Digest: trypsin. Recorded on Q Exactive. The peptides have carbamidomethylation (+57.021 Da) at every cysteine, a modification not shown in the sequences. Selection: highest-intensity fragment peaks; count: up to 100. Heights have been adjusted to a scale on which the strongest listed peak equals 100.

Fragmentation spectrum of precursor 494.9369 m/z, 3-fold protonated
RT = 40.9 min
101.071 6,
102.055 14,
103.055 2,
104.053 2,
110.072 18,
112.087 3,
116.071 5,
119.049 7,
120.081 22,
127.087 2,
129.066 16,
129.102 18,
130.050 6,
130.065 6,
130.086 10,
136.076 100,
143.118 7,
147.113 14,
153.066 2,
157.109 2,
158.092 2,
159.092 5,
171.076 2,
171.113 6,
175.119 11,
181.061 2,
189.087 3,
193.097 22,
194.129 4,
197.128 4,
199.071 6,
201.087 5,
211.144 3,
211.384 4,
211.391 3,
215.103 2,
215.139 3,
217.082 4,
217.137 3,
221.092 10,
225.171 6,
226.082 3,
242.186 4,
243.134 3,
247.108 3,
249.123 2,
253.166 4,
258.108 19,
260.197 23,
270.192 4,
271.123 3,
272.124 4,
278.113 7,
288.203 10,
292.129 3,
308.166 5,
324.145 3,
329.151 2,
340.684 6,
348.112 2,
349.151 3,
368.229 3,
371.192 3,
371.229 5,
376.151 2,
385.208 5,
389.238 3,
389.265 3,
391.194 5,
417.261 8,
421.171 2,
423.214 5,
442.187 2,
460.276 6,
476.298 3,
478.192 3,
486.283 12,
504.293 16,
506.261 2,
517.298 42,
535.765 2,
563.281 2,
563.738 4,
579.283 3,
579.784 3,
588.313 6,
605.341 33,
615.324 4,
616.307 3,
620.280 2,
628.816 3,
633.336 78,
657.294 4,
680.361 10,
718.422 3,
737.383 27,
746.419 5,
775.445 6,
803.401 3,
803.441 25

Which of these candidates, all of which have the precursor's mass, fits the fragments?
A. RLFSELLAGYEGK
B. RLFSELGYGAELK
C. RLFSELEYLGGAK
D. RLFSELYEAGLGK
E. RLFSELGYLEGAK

B
The matched b and y ions number 7 for A, 14 for B, 7 for C, 7 for D and 11 for E.

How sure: 99%
Identified fragments: 147.11 (y1+) | 260.20 (y2+) | 389.24 (y3+) | 460.28 (y4+) | 517.30 (y5+) | 680.36 (y6+) | 340.68 (y6++) | 737.38 (y7+) | 270.19 (b2+) | 417.26 (b3+) | 504.29 (b4+) | 633.34 (b5+) | 746.42 (b6+) | 803.44 (b7+) | 129.10 (y1-H2O+) | 130.09 (y1-NH3+) | 242.19 (y2-H2O+) | 371.23 (y3-H2O+) | 253.17 (b2-NH3+) | 127.09 (b2-NH3++) | 486.28 (b4-H2O+) | 615.32 (b5-H2O+) | 616.31 (b5-NH3+) | 308.17 (b5-H2O++) | 389.27 (a3+) | 476.30 (a4+) | 605.34 (a5+) | 718.42 (a6+) | 775.45 (a7+) | 101.07 (int GA-CO) | 129.07 (int GA) | 143.12 (int LG-CO) | 171.11 (int LG) | 189.09 (int SE-CO) | 193.10 (int GY-CO) | 199.07 (int SE-H2O) | 201.09 (int AE) | 215.14 (int EL-CO) | 217.08 (int SE) | 221.09 (int GY) | 243.13 (int EL) | 258.11 (int GAE) | 278.11 (int GYG) | 292.13 (int YGA) | 349.15 (int GYGA) | 371.19 (int GAEL) | 421.17 (int YGAE) | 102.06 (immonium E) | 112.09 (immonium R-NH3) | 120.08 (immonium F) | 136.08 (immonium Y)